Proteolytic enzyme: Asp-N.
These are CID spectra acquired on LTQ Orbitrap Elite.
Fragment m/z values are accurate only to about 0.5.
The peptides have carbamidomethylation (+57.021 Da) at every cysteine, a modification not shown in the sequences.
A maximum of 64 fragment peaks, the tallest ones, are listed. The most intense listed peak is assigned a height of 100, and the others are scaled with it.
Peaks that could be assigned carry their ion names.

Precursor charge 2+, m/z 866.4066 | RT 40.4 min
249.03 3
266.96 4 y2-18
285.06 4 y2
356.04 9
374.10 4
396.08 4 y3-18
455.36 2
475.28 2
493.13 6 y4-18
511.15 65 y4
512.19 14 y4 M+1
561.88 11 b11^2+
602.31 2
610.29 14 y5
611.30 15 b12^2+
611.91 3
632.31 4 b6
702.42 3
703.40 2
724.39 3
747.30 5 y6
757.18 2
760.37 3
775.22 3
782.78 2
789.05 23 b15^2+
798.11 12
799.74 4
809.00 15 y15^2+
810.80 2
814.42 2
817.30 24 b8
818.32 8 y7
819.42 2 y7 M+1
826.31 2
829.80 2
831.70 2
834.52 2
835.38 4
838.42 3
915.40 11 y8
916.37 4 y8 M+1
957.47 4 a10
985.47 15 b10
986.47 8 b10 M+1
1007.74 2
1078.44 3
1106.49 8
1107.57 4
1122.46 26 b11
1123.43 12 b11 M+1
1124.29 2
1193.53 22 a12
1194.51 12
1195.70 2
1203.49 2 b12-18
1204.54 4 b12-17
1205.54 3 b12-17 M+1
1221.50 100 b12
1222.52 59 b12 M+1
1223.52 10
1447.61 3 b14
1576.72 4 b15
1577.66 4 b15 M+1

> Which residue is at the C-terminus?
H, that is, histidine.

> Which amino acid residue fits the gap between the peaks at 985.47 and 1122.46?
The separation is 136.99, consistent with histidine (H) at residue mass 137.06.

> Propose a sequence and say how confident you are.
DATTSRANPAHVPEEH
Conf.: 0.99

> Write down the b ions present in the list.
b6, b8, b10, b11, b12, b14 and b15.

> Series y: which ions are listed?
y2, y4, y5, y6, y7, y8 and y15.